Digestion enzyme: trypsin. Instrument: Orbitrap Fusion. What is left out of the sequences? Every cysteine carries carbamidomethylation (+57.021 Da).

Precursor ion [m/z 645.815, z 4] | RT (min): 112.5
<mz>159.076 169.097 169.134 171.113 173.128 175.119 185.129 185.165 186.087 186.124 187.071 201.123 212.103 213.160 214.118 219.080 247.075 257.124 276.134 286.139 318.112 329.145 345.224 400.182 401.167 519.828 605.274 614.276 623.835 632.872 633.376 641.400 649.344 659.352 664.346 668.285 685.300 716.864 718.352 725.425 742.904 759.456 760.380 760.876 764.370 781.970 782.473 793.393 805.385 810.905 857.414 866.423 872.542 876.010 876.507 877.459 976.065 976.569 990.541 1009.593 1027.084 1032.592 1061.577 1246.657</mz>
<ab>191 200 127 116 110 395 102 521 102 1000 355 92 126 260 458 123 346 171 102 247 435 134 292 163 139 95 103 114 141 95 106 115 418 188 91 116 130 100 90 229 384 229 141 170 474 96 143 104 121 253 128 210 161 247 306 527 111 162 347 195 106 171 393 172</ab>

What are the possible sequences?
* NVDAVDAFQTSDAGQALLDSMQKR - almost certain, 99%

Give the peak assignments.
* 186.124 = a2
* 877.459 = y7
* 764.370 = y6
* 214.118 = b2
* 649.344 = y5
* 175.119 = y1
* 1061.577 = y9
* 187.071 = internal DA
* 990.541 = y8
* 810.905 = y15^2+
* 286.139 = internal VDA
* 866.423 = y16-17^2+
* 159.076 = internal DA-28
* 659.352 = y12^2+
* 1246.657 = y11
* 257.124 = internal AGQ
* 760.876 = y14^2+ M+1
* 400.182 = b4
* 760.380 = y14^2+
* 623.835 = y11^2+
* 401.167 = internal DAVD
* 329.145 = b3
* 219.080 = internal SM
* 171.113 = internal AV
* 668.285 = b7-17
* 614.276 = b6
* 185.129 = internal AL
* 186.087 = internal GQ
* 276.134 = internal FQ
* 716.864 = y13^2+

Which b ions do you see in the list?
b2, b3, b4 and b6.

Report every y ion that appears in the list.
y1, y5, y6, y7, y8, y9, y11, y12, y13, y14 and y15.

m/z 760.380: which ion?
m/z 760.380 is due to y14^2+, that is, the last 14 residues (SDAGQALLDSMQKR), charge 2+.

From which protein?
TRAP transporter solute receptor, DctP family (SPO2628, Q5LQ68, Ruegeria pomeroyi), residues 116 to 139.